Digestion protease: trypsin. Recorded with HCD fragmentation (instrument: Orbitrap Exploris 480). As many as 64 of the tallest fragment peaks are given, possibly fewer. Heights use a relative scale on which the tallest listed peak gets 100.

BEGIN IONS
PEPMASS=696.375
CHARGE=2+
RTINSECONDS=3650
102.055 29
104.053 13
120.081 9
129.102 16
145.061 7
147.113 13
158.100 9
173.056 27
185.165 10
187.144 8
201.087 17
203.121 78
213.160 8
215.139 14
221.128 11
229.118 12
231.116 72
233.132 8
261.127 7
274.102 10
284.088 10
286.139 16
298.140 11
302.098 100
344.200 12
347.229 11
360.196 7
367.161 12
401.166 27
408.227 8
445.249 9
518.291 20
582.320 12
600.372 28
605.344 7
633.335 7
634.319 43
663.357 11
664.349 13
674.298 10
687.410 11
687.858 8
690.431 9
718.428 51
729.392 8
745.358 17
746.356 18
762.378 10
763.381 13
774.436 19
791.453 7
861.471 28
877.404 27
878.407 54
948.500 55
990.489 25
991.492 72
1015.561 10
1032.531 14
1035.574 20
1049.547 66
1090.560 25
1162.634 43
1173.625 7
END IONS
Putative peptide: LDGAPFKAFAAQR (highly likely, 90%)
PTMs: none
Formula: C64H98N18O17
Monoisotopic mass: 1390.7357 Da
Explained intensity: 10%
Neutral mass: 1390.735 Da
Assigned peaks: 518.29 [y9 2+]; 1035.57 [y9]; 286.14 [b3]; 229.12 [b2]; 582.32 [y11 2+]; 663.36 [y6]; 445.25 [y4]; 120.08 [imm(F)]; 729.39 [b7]; 687.86 [parent-NH3 2+]; 791.45 [y7]
Another precursor seems to contribute: MVLTSSSSPGVSLK [z=2] - 147.11 [y1]; 231.12 [b2]; 344.20 [b3]; 347.23 [y3]; 600.37 [y6]; 774.44 [y8]; 861.47 [y9]; 948.50 [y10]; 1049.55 [y11]; 1162.63 [y12]